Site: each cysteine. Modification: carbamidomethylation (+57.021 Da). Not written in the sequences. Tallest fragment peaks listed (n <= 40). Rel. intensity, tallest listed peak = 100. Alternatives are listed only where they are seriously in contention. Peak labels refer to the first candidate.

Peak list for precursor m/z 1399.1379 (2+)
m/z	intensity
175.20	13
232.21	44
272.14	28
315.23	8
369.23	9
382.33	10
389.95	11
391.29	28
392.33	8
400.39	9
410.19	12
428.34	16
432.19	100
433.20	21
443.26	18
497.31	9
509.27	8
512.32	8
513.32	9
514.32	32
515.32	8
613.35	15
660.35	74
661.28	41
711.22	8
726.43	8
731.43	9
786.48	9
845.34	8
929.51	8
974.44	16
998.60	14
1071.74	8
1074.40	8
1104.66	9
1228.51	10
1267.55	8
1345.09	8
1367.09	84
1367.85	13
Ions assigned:
ion	m/z
y1+ +R	175.20
y2+ +P	272.14
y4+ +GN	443.26
y5+ +A	514.32
y6+ +V	613.35
y7+ +I	726.43
y10+ +TGN	998.60
b4+	315.23
b5+ +I	428.34
b13+	1228.51
y3-NH3+	369.23
y5-NH3+	497.31
b5-H2O+	410.19
b6-H2O+	509.27
b8-H2O+	711.22
a5+	400.39
y5+ iso1	515.32
Top candidate: EAGGIVSDFTGGHNYM(ox)M(ox)TGNIVAGNPR [90%]
Modifications: oxidation on M16 and oxidation on M17 | Chemical formula: C117H181N35O41S2 | Error: +0.6 ppm | Share of listed intensity explained: 30% | Backbone bonds with an ion: 10 of 26 | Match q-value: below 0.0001 | Measured neutral mass: 2796.261 Da

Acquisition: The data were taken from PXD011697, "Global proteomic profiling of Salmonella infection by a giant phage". Sample from Salmonella phage SPN3US. Conditions of this sample: material: cells; medium: M9CA medium with glucose. The proteins had been digested by trypsin. These spectra were measured on Orbitrap Fusion Lumos. The fragment scans are low resolution (about ±0.5 m/z).